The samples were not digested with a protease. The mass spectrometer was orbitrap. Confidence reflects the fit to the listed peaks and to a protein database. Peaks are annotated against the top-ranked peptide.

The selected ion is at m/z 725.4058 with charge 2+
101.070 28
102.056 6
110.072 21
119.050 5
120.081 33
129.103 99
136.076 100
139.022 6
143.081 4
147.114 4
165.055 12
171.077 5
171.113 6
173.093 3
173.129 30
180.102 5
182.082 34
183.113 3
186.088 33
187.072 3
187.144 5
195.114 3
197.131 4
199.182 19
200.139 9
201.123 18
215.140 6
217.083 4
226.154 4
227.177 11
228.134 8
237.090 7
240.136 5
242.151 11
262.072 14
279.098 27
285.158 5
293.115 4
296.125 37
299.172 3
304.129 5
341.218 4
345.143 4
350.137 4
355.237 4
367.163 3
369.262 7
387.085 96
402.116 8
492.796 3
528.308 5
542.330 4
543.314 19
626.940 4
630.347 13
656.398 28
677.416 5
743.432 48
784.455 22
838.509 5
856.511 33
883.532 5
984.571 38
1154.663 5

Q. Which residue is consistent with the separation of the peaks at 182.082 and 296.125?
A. The gap equals 114.043 and corresponds to asparagine (N), which has a residue mass of 114.043.

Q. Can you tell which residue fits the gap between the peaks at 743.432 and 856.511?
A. Between the peaks lies a gap of 113.079, matching leucine or isoleucine (L/I), for which the residue mass is 113.084.

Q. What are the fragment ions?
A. 182.082 (y1 +Y); 296.125 (y2 +N); 367.163 (y3 +A); 201.123 (b2 +TV); 630.347 (b6); 743.432 (b7 +L); 856.511 (b8 +L); 984.571 (b9 +Q); 492.796 (b9 2+); 542.330 (b10 2+ +V); 1154.663 (b11 +A); 279.098 (y2-NH3); 350.137 (y3-NH3); 183.113 (b2-H2O); 838.509 (b8-H2O); 173.129 (a2); 171.113 (internal VA); 173.093 (internal TA); 186.088 (internal AN); 199.182 (internal LL-CO); 200.139 (internal QV-CO); 227.177 (internal LL); 228.134 (internal QV); 242.151 (internal LQ); 285.158 (internal VAN); 299.172 (internal QVA); 341.218 (internal LQV); 355.237 (internal LLQ); 101.070 (immonium Q); 102.056 (immonium E); 136.076 (immonium Y)

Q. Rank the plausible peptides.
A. TVKTAELLQVANY
Posterior probability: 0.99
Other contenders: -

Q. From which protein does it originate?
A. Prolyl 4-hydroxylase subunit alpha-2 (P4HA2, O15460), residues 409 to 421.